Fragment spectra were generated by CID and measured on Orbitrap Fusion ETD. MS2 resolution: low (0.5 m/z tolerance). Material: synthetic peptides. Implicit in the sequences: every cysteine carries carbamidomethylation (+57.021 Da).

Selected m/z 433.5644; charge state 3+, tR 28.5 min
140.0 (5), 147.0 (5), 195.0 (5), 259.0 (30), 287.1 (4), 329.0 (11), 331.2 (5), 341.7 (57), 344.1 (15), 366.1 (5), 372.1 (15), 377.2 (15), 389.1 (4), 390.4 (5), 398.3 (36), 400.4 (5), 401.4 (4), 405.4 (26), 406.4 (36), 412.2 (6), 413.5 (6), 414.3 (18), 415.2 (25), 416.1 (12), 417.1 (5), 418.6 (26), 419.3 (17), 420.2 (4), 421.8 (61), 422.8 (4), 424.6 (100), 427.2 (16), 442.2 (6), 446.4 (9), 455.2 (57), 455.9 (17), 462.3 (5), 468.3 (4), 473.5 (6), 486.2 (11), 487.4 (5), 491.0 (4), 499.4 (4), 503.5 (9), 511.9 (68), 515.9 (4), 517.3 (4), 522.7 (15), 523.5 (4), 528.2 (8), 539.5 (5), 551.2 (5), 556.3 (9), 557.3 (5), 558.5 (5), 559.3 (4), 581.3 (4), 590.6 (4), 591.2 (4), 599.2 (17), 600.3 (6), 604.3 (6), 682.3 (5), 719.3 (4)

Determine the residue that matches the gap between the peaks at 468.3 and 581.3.
The peaks are 113.0 apart, matching leucine or isoleucine (L/I) with residue mass 113.1.

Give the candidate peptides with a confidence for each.
EM[Oxidation]INLTLHPSK (firm)

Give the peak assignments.
  147.0 y1
  331.2 y3
  468.3 y4
  581.3 y5
  682.3 y6
  398.3 y7++
  455.2 y8++
  511.9 y9++
  446.4 y8-H2O++
  259.0 b2-H2O
  372.1 b3-H2O
  486.2 b4-H2O
  599.2 b5-H2O
  341.7 y6++ or y9+++
  600.3 b5-H2O isotope